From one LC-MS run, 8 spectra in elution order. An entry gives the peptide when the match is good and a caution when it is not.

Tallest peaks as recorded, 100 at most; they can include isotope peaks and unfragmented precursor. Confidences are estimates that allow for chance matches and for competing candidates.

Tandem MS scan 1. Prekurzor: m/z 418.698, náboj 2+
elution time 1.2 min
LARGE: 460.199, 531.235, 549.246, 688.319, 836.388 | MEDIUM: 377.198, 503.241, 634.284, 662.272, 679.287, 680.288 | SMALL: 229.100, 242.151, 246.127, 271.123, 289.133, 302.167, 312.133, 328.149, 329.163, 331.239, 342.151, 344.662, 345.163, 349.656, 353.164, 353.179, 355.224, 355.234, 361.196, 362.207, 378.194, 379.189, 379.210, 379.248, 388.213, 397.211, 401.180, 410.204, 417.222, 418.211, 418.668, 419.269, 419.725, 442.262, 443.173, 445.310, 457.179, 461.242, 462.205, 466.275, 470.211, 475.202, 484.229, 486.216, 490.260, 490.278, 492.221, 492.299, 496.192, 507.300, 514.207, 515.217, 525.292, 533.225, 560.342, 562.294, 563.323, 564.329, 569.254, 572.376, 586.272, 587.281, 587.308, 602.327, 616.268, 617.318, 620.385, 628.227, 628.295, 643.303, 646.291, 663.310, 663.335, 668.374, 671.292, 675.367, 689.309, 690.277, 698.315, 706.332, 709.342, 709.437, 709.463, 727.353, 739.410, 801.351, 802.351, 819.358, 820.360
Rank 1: MRGDAMR
Conf.: strong
Mods: none
Peak identities: b2-NH3 271.123, y2-NH3 289.133, y6-NH3^2 344.662, y6^2 353.179, y3 377.198, b4-NH3 443.173, b4 460.199, y4-NH3 475.202, y4 492.221, a5 503.241, b5-NH3 514.207, b5 531.235, y5 549.246, a6 634.284, b6 662.272, y6-NH3 688.319, precursor 836.388

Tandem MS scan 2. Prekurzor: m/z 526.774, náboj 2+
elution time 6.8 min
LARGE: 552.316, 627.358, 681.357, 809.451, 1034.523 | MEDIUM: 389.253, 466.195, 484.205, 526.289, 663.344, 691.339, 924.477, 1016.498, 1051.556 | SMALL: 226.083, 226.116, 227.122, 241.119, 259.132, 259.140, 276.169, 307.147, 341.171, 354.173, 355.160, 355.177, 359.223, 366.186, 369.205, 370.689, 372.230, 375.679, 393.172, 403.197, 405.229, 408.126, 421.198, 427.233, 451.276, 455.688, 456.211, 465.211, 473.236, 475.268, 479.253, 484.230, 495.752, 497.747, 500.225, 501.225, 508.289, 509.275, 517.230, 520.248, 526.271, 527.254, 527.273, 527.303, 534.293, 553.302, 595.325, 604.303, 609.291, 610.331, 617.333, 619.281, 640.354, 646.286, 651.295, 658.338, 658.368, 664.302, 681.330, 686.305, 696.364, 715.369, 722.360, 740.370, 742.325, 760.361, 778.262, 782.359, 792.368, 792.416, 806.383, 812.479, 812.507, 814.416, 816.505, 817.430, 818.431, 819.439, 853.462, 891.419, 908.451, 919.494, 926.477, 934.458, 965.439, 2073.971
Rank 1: QDKEYLTR
Conf.: very strong
Mods: none
Peak identities: b2-H2O 226.083, y2-NH3 259.140, y2 276.169, b3-H2O 354.173, b3-NH3 355.160, y3-NH3 372.230, y3 389.253, y6^2 405.229, b4-NH3 484.205, KEYL internal 534.293, y4 552.316, b5-H2O 646.286, y5-H2O 663.344, b5 664.302, y5 681.357, b6-NH3 760.361, y6-NH3 792.416, y6 809.451, y7 924.477

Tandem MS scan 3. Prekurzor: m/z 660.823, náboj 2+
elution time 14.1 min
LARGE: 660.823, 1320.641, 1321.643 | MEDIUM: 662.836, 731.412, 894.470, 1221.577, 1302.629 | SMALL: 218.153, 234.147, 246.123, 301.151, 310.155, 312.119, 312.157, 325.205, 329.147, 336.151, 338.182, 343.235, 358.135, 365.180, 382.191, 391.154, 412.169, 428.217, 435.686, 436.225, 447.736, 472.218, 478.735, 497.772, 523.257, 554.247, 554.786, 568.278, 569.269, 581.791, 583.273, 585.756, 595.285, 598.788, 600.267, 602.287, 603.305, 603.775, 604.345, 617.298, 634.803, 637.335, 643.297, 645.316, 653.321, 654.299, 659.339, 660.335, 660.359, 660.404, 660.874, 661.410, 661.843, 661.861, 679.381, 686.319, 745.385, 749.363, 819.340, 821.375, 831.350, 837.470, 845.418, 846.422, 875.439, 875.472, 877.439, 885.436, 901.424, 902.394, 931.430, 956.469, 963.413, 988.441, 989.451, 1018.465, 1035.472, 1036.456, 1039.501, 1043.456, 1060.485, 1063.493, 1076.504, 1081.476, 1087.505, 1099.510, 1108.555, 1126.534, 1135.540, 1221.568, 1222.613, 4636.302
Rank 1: VSVC(cam)GRPEAMSK
Conf.: strong
Mods: carbamidomethylation on C4
Peak identities: y2 234.147, y3 365.180, y4 436.225, b9^2 478.735, y11-H2O^2 602.287, precursor^2 660.823, y8 875.439, b8 885.436, b9 956.469, y9-NH3 1018.465, y9 1035.472, b10 1087.505, y11 1221.568, precursor 1320.641, precursor M+1 1321.643

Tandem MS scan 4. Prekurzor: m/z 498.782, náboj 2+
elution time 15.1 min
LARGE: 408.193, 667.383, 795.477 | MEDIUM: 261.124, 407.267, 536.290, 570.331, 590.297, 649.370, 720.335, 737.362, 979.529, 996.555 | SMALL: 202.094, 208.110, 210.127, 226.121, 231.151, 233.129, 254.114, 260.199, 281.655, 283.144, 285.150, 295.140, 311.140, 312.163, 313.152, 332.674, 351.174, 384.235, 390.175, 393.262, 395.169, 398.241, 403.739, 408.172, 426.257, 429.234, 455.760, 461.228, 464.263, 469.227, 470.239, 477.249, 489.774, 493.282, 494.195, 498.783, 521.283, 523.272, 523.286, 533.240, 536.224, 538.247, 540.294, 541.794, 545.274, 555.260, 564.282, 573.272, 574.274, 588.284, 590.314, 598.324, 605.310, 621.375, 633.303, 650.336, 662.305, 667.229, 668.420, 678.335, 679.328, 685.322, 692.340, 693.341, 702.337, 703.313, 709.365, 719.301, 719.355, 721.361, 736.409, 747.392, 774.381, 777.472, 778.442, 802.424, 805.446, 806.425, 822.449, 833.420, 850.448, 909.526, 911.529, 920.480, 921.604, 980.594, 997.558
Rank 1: SNKPYFIK
Conf.: very strong
Mods: none
Peak identities: PY-CO internal 233.129, y2 260.199, PY internal 261.124, YF-CO internal 283.144, YF internal 311.140, b3-H2O 312.163, b3-NH3 313.152, y6^2 398.241, y3 407.267, PYF internal 408.193, precursor-H2O^2 489.774, precursor^2 498.783, KPYF internal 536.290, y4 570.331, b5-NH3 573.272, b5 590.297, y5 667.383, a6 709.365, b6-H2O 719.355, b6-NH3 720.335, b6 737.362, y6-NH3 778.442, y6 795.477, a7 822.449, b7-NH3 833.420, b7 850.448, y7 909.526, precursor 996.555, precursor M+1 997.558

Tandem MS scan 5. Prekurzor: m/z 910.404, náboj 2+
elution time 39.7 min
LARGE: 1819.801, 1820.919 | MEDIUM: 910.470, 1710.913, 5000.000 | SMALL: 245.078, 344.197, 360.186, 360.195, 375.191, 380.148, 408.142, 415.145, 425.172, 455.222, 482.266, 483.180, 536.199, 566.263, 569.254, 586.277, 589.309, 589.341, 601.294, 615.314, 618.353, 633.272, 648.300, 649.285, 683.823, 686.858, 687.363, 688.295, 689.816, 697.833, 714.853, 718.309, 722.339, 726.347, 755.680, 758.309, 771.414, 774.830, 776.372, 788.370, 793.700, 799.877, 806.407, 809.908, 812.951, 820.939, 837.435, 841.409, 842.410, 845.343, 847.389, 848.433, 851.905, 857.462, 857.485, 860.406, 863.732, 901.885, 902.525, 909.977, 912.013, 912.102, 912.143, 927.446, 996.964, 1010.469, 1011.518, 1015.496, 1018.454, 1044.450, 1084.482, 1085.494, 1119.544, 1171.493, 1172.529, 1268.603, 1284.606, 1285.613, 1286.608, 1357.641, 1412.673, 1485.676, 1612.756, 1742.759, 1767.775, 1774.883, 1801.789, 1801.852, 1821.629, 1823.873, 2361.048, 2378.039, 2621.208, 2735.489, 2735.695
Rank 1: (ac)-SDYQLSNEDHEALEK
Conf.: strong
Mods: acetylation on the N-terminus
Peak identities: b2 245.078, a3 380.148, b3 408.142, b4 536.199, b5 649.285, y12-H2O^2 697.833, b6-H2O 718.309, y13^2 788.370, y7 841.409, precursor-NH3^2 901.885, y9 1084.482, y9 M+1 1085.494, y11 1284.606, y11 M+1 1285.613, y12 1412.673, precursor 1819.801

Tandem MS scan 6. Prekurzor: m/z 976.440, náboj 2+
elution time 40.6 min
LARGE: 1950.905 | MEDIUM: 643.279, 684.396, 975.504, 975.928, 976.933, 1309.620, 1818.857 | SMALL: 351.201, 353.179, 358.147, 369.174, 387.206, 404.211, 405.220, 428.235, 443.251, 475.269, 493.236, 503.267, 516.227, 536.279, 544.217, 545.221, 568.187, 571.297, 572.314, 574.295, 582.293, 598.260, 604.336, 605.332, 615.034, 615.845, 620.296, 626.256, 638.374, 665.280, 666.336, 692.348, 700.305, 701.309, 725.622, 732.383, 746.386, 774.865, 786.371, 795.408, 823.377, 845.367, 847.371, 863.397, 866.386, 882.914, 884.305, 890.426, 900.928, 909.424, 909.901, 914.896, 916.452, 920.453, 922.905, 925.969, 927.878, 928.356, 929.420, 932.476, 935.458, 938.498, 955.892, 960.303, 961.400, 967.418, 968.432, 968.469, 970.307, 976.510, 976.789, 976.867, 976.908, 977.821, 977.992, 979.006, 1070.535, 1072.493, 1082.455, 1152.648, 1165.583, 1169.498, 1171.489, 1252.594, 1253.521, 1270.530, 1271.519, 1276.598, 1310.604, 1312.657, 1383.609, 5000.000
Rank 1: NDQWVGYDNQQSIEQK
Conf.: strong
Mods: none
Peak identities: y3 404.211, b4 544.217, y5 604.336, b5-NH3 626.256, b5 643.279, b6 700.305, y6 732.383, b7-H2O 845.367, precursor-H2O^2 967.418, y9-NH3 1072.493, y10 1252.594, y11 1309.620

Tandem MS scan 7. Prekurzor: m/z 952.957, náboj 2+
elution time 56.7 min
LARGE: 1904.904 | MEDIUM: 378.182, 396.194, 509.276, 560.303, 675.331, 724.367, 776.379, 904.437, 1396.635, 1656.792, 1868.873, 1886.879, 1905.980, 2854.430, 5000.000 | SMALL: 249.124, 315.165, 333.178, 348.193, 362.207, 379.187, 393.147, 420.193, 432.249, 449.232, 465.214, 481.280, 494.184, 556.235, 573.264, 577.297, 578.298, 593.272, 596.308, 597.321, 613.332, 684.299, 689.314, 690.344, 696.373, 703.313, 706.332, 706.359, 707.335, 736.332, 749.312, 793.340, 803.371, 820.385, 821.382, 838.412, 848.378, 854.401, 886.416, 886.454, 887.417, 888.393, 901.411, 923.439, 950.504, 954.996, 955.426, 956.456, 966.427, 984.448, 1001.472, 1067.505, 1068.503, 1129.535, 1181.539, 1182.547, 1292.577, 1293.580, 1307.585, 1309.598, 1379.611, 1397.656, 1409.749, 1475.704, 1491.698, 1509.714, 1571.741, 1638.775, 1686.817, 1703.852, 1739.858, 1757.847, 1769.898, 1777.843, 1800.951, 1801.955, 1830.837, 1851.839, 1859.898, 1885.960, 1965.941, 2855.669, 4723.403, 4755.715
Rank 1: FTFLSNNYQTDQIEGK
Conf.: strong
Mods: none
Peak identities: b2 249.124, y3-H2O 315.165, y3 333.178, FLS internal 348.193, TFL internal 362.207, b3-H2O 378.182, b3-H2O M+1 379.187, b3 396.194, a4 481.280, b4 509.276, b5 596.308, y14-NH3^2 820.385, y11-NH3 1292.577, y11-NH3 M+1 1293.580, y11 1309.598, y12-NH3 1379.611, y12 1396.635, y13-H2O 1491.698, y13 1509.714, y14-H2O 1638.775, y14 1656.792, y15 1757.847, precursor 1904.904

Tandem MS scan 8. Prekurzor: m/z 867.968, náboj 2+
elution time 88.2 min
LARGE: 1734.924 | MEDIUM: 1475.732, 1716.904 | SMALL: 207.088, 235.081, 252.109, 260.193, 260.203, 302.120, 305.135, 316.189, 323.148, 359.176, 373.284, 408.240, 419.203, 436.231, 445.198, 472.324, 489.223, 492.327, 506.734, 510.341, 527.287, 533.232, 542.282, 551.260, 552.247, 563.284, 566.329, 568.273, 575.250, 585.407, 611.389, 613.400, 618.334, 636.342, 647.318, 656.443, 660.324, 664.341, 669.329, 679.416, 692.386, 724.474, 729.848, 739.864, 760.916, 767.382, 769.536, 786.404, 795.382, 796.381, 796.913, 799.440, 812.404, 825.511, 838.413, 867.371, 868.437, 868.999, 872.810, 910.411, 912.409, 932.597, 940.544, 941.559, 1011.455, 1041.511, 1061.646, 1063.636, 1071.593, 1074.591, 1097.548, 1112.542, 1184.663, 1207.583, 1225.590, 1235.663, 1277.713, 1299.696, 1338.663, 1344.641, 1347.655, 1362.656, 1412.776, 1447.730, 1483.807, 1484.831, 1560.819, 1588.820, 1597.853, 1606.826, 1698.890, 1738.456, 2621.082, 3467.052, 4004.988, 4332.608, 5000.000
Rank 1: VVC(cam)VSEEYIAIAILR
Conf.: moderate
Also possible: YNKMVVLDFDHLLK (very weak)
Peak identities, taking the likeliest candidate: b3 359.176, y4 472.324, y5 585.407, y6 656.443, y7 769.536, y8 932.597, y9 1061.646, y11 1277.713, b14 1560.819

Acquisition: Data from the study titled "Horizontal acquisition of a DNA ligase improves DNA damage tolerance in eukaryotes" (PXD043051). Taxonomy: Adineta vaga. Conditions of this sample: material: whole animal soluble protein extract. For digestion, trypsin was used. Tandem mass spectra were obtained on timsTOF Pro.